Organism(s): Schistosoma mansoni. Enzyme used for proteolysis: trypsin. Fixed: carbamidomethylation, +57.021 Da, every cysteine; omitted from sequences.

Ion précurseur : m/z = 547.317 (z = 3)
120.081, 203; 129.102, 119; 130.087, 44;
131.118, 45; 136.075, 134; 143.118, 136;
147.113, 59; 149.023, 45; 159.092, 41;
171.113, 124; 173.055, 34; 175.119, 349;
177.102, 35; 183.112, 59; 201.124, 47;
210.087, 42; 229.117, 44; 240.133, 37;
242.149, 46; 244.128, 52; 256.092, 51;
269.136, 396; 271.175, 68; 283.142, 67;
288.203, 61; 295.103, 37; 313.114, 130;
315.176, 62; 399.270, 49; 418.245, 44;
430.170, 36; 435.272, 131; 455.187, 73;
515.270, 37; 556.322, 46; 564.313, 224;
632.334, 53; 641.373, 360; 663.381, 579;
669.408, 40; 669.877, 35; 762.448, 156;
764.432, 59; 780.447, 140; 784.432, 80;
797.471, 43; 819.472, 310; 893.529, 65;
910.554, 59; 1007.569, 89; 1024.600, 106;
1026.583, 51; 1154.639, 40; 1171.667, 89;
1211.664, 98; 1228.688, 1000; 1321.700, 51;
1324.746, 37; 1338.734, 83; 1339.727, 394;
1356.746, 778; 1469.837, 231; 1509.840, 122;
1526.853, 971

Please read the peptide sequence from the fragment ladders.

The precursor m/z of 547.317 at charge 3+ translates to a neutral mass of 1638.929 Da.

y series, reading in from the C-terminus, initial value water plus a proton (19.018):
y1 175.119: +156.101 = R
y2 288.203: +113.084 = L/I
y? 641.373: +353.170 = a gap that this step does not resolve
y? 797.471: +156.098 = R
y? 910.554: +113.083 = L/I
y? 1024.600: +114.046 = N
y? 1171.667: +147.067 = F
y? 1228.688: +57.021 = G
y? 1356.746: +128.058 = Q
y? 1469.837: +113.091 = L/I
y? 1526.853: +57.016 = G
How far from the last y ion to MH+? 113.08 = L/I

Putting the steps together: LGLQGFNLR{353.170}LR. This is not a full sequence. I and L are not distinguished.

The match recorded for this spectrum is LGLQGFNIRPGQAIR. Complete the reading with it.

353.170 = PGQA (calculated 353.170)
Whole peptide: calculated 1638.932 Da, measured 1638.929.

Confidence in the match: 99%
Ions assigned: {"y11": 1228.69, "y14": 1526.85, "y12": 1356.75, "y12-NH3": 1339.73, "y6": 641.37, "y1": 175.12, "y13": 1469.84, "immonium F": 120.08, "y7-NH3": 780.45, "a2": 143.12, "b2": 171.11, "y9": 1024.60, "y11-NH3": 1211.66, "y9-NH3": 1007.57, "y10": 1171.67, "y2-NH3": 271.18, "internal PGQ": 283.14, "y8-NH3": 893.53, "y2": 288.20, "y8": 910.55, "internal LQ": 242.15, "y7": 797.47, "y10-NH3": 1154.64}